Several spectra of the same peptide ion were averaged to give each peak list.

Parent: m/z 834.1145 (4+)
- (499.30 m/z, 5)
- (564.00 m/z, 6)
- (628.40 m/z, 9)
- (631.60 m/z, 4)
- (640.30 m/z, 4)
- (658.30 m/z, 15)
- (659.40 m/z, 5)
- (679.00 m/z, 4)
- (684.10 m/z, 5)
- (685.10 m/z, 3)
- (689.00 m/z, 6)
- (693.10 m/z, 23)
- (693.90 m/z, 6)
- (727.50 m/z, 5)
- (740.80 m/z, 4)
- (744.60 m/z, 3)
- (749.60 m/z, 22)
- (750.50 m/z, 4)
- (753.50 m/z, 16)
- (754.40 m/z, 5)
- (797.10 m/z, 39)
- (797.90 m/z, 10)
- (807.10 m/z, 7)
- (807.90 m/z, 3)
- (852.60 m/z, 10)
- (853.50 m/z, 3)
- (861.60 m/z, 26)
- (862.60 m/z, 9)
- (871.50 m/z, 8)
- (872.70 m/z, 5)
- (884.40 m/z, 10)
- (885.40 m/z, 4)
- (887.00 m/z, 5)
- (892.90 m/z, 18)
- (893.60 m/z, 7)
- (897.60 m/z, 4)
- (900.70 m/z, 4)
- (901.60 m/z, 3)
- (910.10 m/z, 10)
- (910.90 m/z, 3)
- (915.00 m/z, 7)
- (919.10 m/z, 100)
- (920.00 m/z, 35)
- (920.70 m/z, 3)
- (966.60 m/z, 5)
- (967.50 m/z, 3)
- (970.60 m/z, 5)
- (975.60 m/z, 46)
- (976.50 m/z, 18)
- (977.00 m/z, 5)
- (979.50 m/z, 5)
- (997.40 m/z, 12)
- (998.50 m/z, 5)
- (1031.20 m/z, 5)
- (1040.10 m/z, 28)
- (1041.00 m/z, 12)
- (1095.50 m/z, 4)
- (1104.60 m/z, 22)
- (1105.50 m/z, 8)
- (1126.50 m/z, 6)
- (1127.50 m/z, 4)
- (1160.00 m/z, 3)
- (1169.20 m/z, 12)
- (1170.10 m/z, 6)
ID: ERNEEPEIEEEIDESEDETVDEERVER [99%]
Modified residues: none
Formula: C133H209N37O63
Explained intensity: 66%
Protein: Cell division protein DamX (damX, P11557)
Location: 60-86
Taxon: Escherichia coli
Annotated peaks: {"y15++": 919.10, "y16++": 975.60, "y13++": 797.10, "y17++": 1040.10, "y14++": 861.60, "b11++": 693.10, "y18++": 1104.60, "b12++": 749.60, "y22+++": 892.90, "y12++": 753.50, "b5+": 658.30, "y19++": 1169.20, "b8+": 997.40, "y15-H2O++": 910.10, "y14-H2O++": 852.60, "b7+": 884.40, "b10++": 628.40, "b14++": 871.50, "b15++": 915.00, "b9+": 1126.50, "b8+ 13C": 998.50, "b5+ 13C": 659.40, "b5-H2O+": 640.30, "b7+ 13C": 885.40, "b9+ 13C": 1127.50}

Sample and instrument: Organism of origin: Escherichia coli. Acquired with CID fragmentation. Low-resolution MS/MS; allow 0.5 m/z on fragment masses.